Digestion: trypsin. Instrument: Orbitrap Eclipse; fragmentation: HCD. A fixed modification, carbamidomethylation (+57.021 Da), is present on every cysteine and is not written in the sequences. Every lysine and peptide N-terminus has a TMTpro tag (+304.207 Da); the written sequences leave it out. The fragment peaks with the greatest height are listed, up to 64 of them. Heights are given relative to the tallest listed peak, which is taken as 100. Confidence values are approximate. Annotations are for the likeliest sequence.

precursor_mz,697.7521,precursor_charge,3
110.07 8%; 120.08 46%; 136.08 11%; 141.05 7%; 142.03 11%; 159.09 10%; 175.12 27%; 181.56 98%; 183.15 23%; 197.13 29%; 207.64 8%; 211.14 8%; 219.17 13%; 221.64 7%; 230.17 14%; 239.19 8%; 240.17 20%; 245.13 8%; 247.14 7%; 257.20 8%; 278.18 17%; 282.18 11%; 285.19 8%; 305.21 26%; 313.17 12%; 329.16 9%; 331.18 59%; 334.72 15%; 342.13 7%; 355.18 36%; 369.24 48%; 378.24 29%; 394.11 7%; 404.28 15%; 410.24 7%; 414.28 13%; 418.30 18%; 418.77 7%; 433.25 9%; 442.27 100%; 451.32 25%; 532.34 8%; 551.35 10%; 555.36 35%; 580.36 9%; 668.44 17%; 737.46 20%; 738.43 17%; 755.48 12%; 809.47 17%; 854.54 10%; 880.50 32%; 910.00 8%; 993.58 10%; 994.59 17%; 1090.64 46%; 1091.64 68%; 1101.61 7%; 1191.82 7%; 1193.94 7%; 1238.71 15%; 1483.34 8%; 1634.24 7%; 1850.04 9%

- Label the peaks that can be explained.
  110.07 (Imm-H), 120.08 (Imm-F), 175.12 (y1), 183.15 (internal-PL-CO), 211.14 (internal-PL), 221.64 (b1++), 245.13 (internal-FP), 247.14 (internal-VF), 278.18 (b2++), 282.18 (internal-PLA), 305.21 (whole tag), 334.72 (b3++), 369.24 (b4-H2O++), 378.24 (b4++), 410.24 (internal-PLAAG), 414.28 (a1), 418.77 (b5-H2O++), 442.27 (b1), 555.36 (b2), 668.44 (b3), 737.46 (b4-H2O), 738.43 (y6), 755.48 (b4), 809.47 (y7), 854.54 (b5), 880.50 (y8), 993.58 (y9), 1090.64 (y10)

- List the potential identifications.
  HILSVFPLAAGIFFVR
Confidence: 0.99

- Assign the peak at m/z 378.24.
  m/z 378.24 is identified as b4++, representing the first 4 residues (HILS), charge 2+.

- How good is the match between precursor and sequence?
  We calculate m/z 697.7528, so the error is -1.0 ppm.